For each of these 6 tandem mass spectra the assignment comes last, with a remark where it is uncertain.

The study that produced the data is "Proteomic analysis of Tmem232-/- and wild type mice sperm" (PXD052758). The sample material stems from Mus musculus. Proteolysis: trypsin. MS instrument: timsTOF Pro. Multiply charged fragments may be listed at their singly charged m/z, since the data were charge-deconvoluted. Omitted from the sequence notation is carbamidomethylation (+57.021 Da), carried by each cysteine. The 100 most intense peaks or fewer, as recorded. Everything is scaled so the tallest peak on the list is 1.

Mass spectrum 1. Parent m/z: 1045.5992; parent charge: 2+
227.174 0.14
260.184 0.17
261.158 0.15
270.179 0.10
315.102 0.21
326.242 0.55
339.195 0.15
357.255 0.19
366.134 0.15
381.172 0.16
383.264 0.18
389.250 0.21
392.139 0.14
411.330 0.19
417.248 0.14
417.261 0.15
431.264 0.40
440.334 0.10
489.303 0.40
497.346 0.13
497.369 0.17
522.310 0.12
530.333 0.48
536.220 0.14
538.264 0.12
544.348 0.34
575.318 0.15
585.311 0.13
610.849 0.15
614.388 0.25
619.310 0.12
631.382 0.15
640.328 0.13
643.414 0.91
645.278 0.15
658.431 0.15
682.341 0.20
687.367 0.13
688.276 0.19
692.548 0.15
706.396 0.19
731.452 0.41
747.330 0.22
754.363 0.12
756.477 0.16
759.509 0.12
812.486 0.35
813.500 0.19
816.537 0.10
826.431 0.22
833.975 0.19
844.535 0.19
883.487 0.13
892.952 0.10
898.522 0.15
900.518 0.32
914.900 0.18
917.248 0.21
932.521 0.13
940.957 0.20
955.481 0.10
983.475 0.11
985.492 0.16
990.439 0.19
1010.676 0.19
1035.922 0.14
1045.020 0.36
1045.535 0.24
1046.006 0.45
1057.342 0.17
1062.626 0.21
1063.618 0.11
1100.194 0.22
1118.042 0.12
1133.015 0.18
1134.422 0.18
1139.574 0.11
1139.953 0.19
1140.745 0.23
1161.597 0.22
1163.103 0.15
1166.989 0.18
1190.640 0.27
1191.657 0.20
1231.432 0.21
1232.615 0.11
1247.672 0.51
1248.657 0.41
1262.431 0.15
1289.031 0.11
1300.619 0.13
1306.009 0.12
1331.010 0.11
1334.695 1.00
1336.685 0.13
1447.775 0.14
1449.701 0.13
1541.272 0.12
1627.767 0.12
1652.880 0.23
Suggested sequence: LIVIGFISGYQSPTGLSPIK
Assignment confidence: secure
Other candidates: nothing close
Monoisotopic mass: 2089.1823 Da; Explained intensity: 27%; Taxon: Mus musculus; Measured neutral mass: 2089.184 Da
Fragment annotation:
* 227.17 = b2
* 270.18 = int. VIG
* 326.24 = b3
* 357.26 = y3
* 383.26 = int. IVIG
* 417.25 = int. VIGF
* 431.26 = int. IGFI
* 614.39 = y6
* 643.41 = b6
* 812.49 = y8
* 826.43 = y16(2+)
* 932.52 = y18(2+)
* 1190.64 = y11
* 1247.67 = y12
* 1334.70 = y13
* 1447.78 = y14

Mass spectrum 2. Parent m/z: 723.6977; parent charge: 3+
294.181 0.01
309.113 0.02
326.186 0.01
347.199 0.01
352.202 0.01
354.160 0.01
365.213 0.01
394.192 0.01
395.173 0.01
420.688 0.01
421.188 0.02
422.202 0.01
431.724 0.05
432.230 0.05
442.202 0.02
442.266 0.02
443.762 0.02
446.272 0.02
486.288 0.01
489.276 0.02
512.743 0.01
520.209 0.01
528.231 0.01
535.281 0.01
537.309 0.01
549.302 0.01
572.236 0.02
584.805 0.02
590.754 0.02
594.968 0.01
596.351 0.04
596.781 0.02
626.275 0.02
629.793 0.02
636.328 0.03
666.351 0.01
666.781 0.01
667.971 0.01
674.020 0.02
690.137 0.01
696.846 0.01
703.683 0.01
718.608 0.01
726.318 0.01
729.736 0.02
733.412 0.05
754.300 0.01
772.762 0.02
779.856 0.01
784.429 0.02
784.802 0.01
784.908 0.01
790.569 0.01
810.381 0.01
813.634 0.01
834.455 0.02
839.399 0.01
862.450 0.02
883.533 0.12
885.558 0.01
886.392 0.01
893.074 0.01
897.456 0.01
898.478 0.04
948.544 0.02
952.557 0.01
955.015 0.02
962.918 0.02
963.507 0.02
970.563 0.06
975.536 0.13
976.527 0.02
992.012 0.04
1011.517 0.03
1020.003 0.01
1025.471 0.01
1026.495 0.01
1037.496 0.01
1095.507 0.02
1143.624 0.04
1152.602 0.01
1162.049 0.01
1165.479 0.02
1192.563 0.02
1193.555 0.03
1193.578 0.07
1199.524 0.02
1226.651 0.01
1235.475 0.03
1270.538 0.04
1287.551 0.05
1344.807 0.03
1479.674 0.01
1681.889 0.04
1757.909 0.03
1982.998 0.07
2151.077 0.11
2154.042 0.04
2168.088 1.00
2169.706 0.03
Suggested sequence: WPGACKENQQSPINIVTAR
Assignment confidence: probable
Other candidates: nothing close
Monoisotopic mass: 2168.0797 Da; Explained intensity: 13%; Measured neutral mass: 2168.071 Da
Fragment annotation:
* 347.20 = y3
* 394.19 = b4-H2O
* 442.27 = y8(2+)
* 446.27 = y4
* 572.24 = b5
* 883.53 = y8
* 952.56 = y9-H2O
* 970.56 = y9
* 992.01 = y18(2+)
* 1199.52 = b10
* 1479.67 = b13-NH3
* 1757.91 = y15
* 1983.00 = y18

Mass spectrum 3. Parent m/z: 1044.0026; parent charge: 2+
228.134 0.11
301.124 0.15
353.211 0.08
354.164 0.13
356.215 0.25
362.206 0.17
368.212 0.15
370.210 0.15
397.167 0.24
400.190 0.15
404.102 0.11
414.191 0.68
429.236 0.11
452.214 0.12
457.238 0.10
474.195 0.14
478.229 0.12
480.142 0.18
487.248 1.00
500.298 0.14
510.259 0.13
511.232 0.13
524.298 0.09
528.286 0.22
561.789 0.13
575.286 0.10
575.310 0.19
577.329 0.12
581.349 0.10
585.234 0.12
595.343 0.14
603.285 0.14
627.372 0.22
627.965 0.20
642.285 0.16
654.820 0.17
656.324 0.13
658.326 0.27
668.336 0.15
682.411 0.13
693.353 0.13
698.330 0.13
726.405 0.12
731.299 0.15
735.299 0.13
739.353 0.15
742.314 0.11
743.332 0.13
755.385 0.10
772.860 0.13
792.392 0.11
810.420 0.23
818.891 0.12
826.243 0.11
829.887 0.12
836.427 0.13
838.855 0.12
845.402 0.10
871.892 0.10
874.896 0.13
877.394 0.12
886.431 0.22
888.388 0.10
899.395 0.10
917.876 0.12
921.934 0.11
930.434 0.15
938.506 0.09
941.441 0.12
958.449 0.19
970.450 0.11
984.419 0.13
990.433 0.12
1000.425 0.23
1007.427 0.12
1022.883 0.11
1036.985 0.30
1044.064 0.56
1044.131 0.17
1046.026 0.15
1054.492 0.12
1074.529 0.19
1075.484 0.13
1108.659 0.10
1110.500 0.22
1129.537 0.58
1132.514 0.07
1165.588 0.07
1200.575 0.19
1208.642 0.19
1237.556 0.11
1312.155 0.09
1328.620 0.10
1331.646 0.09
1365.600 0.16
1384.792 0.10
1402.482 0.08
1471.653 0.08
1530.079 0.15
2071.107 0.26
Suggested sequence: NIADLMTQAGVEELDPENK
Assignment confidence: probable
Other candidates: nothing close
Monoisotopic mass: 2085.9888 Da; Explained intensity: 25%; Taxon: Mus musculus; Measured neutral mass: 2085.991 Da
Fragment annotation:
* 228.13 = b2
* 397.17 = b4-NH3
* 414.19 = b4
* 487.25 = y4
* 510.26 = b5-NH3
* 658.33 = b6
* 698.33 = y6-NH3
* 921.93 = y17-NH3(2+)
* 930.43 = y17(2+)
* 941.44 = b9-NH3
* 958.45 = b9
* 1054.49 = y9-H2O
* 1129.54 = y10
* 1200.58 = y11
* 1328.62 = y12

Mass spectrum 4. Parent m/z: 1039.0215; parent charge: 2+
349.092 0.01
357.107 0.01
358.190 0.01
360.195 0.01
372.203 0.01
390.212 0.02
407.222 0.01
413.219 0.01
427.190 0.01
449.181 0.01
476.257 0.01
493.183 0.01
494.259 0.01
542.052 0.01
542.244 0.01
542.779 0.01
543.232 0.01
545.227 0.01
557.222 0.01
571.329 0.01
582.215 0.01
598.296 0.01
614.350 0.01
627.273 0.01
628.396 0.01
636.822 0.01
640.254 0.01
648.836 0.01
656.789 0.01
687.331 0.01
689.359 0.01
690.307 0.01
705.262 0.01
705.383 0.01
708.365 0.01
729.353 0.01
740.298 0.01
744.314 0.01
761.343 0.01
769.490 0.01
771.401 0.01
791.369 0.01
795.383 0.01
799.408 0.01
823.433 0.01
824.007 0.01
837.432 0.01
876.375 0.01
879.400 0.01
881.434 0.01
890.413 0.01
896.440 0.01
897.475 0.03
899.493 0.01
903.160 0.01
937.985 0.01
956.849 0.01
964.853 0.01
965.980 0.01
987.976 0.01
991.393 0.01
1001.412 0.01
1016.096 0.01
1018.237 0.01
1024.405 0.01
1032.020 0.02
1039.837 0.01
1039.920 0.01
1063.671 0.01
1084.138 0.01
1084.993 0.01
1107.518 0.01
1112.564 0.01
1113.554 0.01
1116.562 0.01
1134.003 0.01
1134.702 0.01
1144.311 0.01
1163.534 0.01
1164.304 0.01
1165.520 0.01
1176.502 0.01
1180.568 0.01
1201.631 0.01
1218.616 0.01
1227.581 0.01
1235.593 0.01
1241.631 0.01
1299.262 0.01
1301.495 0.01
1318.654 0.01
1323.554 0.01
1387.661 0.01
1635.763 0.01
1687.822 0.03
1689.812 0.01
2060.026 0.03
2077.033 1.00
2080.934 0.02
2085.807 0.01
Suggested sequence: RQEEAALVSQEFAEVWGK
Assignment confidence: uncertain
Other candidates: nothing close
Measured neutral mass: 2076.028 Da
Fragment annotation:
* 372.20 = y3-H2O
* 390.21 = y3
* 689.36 = y6
* 897.48 = b8
* 965.98 = b17(2+)
* 1112.56 = b10
* 1163.53 = y10-NH3
* 1180.57 = y10
* 1241.63 = b11
* 1687.82 = b15
* 2077.03 = parent

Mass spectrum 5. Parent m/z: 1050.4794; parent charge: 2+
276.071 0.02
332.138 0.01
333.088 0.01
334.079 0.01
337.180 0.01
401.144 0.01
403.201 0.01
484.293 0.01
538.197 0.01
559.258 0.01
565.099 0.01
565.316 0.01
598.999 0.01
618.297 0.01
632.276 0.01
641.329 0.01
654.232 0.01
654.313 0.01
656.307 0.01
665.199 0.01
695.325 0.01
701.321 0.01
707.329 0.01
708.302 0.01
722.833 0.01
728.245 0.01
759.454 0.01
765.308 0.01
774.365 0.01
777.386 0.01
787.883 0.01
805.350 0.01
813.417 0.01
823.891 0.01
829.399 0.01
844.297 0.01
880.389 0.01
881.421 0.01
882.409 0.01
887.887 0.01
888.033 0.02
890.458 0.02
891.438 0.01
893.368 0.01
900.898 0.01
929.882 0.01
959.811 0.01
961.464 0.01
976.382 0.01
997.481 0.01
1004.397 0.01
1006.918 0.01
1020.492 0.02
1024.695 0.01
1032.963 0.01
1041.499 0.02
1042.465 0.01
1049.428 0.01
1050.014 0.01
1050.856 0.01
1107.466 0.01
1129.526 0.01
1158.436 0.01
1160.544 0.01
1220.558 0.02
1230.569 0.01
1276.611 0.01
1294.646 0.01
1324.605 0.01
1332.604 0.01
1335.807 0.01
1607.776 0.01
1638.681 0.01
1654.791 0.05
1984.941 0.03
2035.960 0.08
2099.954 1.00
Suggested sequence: DCGIPLSHLQVDGGM[Oxidation]TNNR
Assignment confidence: probable
Other candidates: nothing close
Monoisotopic mass: 2098.9524 Da; Explained intensity: 65%; Taxon: Mus musculus; Measured neutral mass: 2098.944 Da
Fragment annotation:
* 333.09 = b3
* 403.20 = y3
* 656.31 = b6
* 708.30 = y6
* 722.83 = y13(2+)
* 880.39 = b8
* 1107.47 = y10
* 1220.56 = y11
* 1654.79 = y15
* 1984.94 = y18
* 2099.95 = parent

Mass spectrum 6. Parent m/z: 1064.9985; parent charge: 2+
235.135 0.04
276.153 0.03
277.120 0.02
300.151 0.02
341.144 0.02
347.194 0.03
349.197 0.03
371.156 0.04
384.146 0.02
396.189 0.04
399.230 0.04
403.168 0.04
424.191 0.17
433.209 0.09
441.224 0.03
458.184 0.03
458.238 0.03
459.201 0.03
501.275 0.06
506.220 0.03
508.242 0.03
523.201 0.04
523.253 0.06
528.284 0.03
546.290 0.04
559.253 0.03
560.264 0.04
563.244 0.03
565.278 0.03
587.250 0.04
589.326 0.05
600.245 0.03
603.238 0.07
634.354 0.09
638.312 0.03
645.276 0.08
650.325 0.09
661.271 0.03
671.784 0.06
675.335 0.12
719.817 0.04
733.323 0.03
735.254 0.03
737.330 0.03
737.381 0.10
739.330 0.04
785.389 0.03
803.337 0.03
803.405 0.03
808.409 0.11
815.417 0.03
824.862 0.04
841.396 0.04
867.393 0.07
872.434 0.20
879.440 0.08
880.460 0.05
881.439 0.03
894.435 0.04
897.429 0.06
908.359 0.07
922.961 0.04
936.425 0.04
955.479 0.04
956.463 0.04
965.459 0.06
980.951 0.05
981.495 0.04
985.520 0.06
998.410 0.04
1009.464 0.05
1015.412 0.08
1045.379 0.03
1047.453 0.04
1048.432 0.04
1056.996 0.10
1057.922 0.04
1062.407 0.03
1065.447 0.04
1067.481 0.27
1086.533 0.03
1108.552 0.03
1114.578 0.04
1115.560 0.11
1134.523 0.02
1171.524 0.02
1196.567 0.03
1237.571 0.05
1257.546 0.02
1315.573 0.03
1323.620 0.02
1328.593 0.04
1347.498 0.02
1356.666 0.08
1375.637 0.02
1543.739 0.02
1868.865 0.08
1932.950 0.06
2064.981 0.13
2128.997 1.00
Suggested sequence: M[Oxidation]LYYGENQELGPEEIAEK
Assignment confidence: secure
Other candidates: nothing close
Monoisotopic mass: 2127.9671 Da; Explained intensity: 17%; Taxon: Mus musculus; Measured neutral mass: 2127.982 Da
Fragment annotation:
* 276.15 = y2
* 347.19 = y3
* 396.19 = a3
* 424.19 = b3
* 523.25 = b4-CH4SO
* 587.25 = b4
* 589.33 = y5
* 815.42 = y7
* 872.43 = y8
* 985.52 = y9
* 998.41 = b8-NH3
* 1015.41 = b8
* 1114.58 = y10
* 1257.55 = b10
* 1356.67 = y12
* 1868.87 = y16